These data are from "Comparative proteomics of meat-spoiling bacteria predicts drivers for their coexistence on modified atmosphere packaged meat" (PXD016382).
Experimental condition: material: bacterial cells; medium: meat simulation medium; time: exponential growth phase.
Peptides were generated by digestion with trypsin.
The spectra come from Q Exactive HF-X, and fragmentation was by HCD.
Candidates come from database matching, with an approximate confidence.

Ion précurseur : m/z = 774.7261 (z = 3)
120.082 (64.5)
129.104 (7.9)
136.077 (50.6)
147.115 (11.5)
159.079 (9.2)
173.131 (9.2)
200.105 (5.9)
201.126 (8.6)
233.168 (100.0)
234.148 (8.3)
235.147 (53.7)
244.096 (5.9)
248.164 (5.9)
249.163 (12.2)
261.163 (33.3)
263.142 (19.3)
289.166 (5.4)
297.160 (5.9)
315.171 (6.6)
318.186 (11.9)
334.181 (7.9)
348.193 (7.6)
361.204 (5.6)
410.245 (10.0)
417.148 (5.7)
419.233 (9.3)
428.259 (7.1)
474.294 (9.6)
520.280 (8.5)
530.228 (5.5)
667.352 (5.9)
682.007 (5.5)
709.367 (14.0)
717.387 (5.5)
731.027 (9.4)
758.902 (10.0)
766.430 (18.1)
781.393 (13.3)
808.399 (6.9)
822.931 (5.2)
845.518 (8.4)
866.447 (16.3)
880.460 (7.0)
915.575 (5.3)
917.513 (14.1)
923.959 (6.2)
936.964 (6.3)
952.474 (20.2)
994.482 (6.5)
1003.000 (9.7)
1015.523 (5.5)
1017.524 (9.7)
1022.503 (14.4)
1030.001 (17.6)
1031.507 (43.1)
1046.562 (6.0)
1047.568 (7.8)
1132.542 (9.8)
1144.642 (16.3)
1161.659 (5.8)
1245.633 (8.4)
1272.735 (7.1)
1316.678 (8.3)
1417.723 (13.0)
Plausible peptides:
1. LFGTGDSQVTALDHVNFTANSK, probability 0.99
Modifications: none | Formula: C101H156N28O35 | Calculated monoisotopic mass: 2321.1288 Da | Error: +11.9 ppm | Explained intensity: 60% | Bonds covered: 20 of 21
Fragment ions:
| m/z | ion |
|---|---|
| 120.082 | imm. F |
| 129.104 | y(1)-H2O |
| 147.115 | y(1) |
| 159.079 | internal GT |
| 173.131 | internal VT-CO |
| 201.126 | internal VT |
| 233.168 | a(2) |
| 234.148 | y(2) |
| 261.163 | b(2) |
| 297.160 | internal SQV-H2O |
| 315.171 | internal SQV |
| 318.186 | b(3) |
| 334.181 | y(6)(2+) |
| 348.193 | y(3) |
| 419.233 | b(4) |
| 520.280 | y(5) |
| 667.352 | y(6) |
| 709.367 | y(13)(2+) |
| 758.902 | y(14)(2+) |
| 781.393 | y(7) |
| 822.931 | y(15)(2+) |
| 866.447 | y(16)(2+) |
| 880.460 | y(8) |
| 923.959 | y(17)(2+) |
| 952.474 | b(18)(2+) |
| 994.482 | y(19)-NH3(2+) |
| 1003.000 | y(19)(2+) |
| 1017.524 | y(9) |
| 1022.503 | y(20)-H2O(2+) |
| 1031.507 | y(20)(2+) |
| 1132.542 | y(10) |
| 1245.633 | y(11) |
| 1316.678 | y(12) |
| 1417.723 | y(13) |